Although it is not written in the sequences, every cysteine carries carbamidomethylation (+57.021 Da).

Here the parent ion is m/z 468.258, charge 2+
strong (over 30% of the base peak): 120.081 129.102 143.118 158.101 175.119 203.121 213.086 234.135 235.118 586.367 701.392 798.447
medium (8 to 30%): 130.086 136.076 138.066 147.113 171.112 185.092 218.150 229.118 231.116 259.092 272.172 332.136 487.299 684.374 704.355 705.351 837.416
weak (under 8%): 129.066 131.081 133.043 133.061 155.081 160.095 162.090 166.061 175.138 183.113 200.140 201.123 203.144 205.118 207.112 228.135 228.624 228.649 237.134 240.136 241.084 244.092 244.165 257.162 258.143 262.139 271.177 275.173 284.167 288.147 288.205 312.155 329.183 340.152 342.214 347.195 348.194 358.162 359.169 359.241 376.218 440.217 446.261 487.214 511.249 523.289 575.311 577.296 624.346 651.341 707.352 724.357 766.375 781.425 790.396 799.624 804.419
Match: HPDVQALR, 99%
Modified residues: none | Matched intensity: 36% | Order taken from the database: none
Assigned peaks:
y1+ +R	175.12
y2+ +L	288.21
y3+ +A	359.24
y4+ +Q	487.30
y5+ +V	586.37
y6+ +D	701.39
y7+ +P	798.45
b2+ +HP	235.12
y2-NH3+	271.18
y3-NH3+	342.21
y6-NH3+	684.37
y7-NH3+	781.43
b3-H2O+	332.14
PDV internal	312.16
PDVQ internal	440.22
PDVQA internal	511.25
Probable second peptide in the scan: VADQFTQK, charge 2, m/z 468.74; its peaks: y1+ 147.11, b2+ 171.11, y2+ 275.17, y3+ 376.22, y4+ 523.29, y6+ 766.38, y7+ 837.42

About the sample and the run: Proteins were proteolysed with trypsin. Spectra were recorded on Q Exactive HF using HCD fragmentation.